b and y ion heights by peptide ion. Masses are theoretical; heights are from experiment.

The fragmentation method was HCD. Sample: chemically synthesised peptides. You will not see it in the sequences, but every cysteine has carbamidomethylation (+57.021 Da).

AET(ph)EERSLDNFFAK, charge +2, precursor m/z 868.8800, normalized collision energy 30
147.113	68	y1+
218.150	98	y2+
365.218	69	y3+
512.287	27	y4+
549.291	13	y9++
556.219	8	b9++
613.240	24	b10++
613.812	23	y10++
626.330	100	y5+
678.333	77	y11++
686.774	34	b11++
741.357	10	y6+
768.840	10	y12++
796.287	16	b6+
854.441	9	y7+
941.473	22	y8+
1097.574	13	y9+
1111.430	41	b9+
1225.473	24	b10+
1226.616	8	y10+
1372.542	26	b11+
1519.610	18	b12+
1590.647	11	b13+

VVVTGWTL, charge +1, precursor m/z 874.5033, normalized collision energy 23
199.144	5	b2+
233.150	5	y2+
298.213	7	b3+
399.260	17	b4+
419.229	10	y3+
456.282	22	b5+
476.250	4	y4+
577.298	55	y5+
642.361	100	b6+
676.366	29	y6+
743.409	50	b7+
775.435	1	y7+

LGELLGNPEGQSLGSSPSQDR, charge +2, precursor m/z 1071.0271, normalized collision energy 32
171.113	6	b2+
175.119	9	y1+
290.146	4	y2+
300.155	42	b3+
413.239	27	b4+
418.204	3	y3+
505.237	2	y4+
526.324	6	b5+
583.345	6	b6+
602.289	30	y5+
689.321	17	y6+
697.388	6	b7+
722.837	18	y14++
776.353	10	y7+
779.858	2	y15++
808.369	1	y16++
833.375	39	y8+
923.483	1	b9+
946.459	13	y9+
1033.491	28	y10+
1108.563	2	b11+
1161.549	7	y11+
1218.571	28	y12+
1347.614	7	y13+
1444.666	100	y14+
1558.709	11	y15+
1615.731	36	y16+
1728.815	6	y17+

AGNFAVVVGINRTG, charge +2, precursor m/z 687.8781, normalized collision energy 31
129.066	3	b2+
243.109	28	b3+
333.188	3	y3+
390.177	14	b4+
447.231	9	y4+
461.214	17	b5+
560.283	13	b6+
617.337	74	y6+
650.362	5	b13++
659.351	8	b7+
716.405	71	y7+
758.420	3	b8+
815.473	100	y8+
914.542	74	y9+
985.579	47	y10+
1132.647	6	y11+

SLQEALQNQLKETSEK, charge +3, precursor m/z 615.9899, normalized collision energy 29
147.113	21	y1+
201.123	49	b2+
276.155	6	y2+
329.182	11	b3+
361.190	2	y6++
363.187	9	y3+
458.225	8	b4+
464.235	13	y4+
529.262	4	b5+
538.783	17	y9++
593.278	13	y5+
602.812	45	y10++
642.346	2	b6+
659.354	53	y11++
694.873	72	y12++
721.373	19	y6+
742.391	6	b13++
759.394	100	y13++
785.907	4	b14++
823.423	77	y14++
834.457	11	y7+
850.429	2	b15++
962.515	6	y8+
1076.558	15	y9+
1204.617	6	y10+
1317.701	2	y11+

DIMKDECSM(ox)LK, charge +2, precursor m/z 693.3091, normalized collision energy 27
147.113	12	y1+
229.118	35	b2+
260.197	5	y2+
360.159	5	b3+
488.254	5	b4+
494.264	5	y4+
513.733	40	y8++
579.254	100	y9++
603.281	15	b5+
635.796	35	y10++
654.295	15	y5+
732.323	8	b6+
783.338	20	y6+
898.365	73	y7+
1026.459	40	y8+
1126.421	5	b9+
1157.500	22	y9+
1239.505	5	b10+

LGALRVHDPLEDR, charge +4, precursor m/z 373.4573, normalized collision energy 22
171.113	2	b2+
175.119	7	y1+
288.168	10	b8+++
290.146	9	y2+
315.166	25	y5++
320.519	6	b9+++
372.680	4	y6++
419.188	37	y3+
431.748	31	b8++
440.905	8	y11+++
459.913	100	y12+++
480.275	21	b9++
532.273	7	y4+
536.817	2	b10++
625.336	2	y10++
629.325	26	y5+
744.352	2	y6+
862.489	2	b8+

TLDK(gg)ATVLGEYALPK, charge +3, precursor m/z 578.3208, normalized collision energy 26
147.113	2	y1+
215.139	14	b2+
244.166	26	y2+
330.166	2	b3+
357.250	6	y3+
372.698	3	b6++
389.211	2	y7++
422.232	6	b7++
428.287	4	y4+
445.753	16	y8++
478.774	3	b8++
495.287	1	y9++
507.285	1	b9++
571.806	1	b10++
572.304	6	b4+
591.350	16	y5+
643.341	6	b5+
653.338	1	b11++
702.398	4	y12++
720.393	13	y6+
744.389	13	b6+
745.398	4	b13++
759.912	24	y13++
777.414	100	y7+
816.454	2	y14++
843.457	38	b7+
890.498	34	y8+
956.541	2	b8+
989.567	5	y9+
1013.563	1	b9+
1090.614	4	y10+
1142.605	1	b10+
1161.651	3	y11+

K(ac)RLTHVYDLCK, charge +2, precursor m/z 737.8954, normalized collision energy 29
147.113	9	y1+
307.143	54	y2+
339.706	10	b5++
389.240	14	b6++
420.228	31	y3+
470.772	4	b7++
528.285	100	b8++
535.254	15	y4+
541.346	3	b4+
584.827	30	b9++
664.843	28	b10++
678.405	18	b5+
698.318	21	y5+
777.473	25	b6+
797.386	5	y6+
940.536	13	b7+
1055.563	68	b8+
1168.647	32	b9+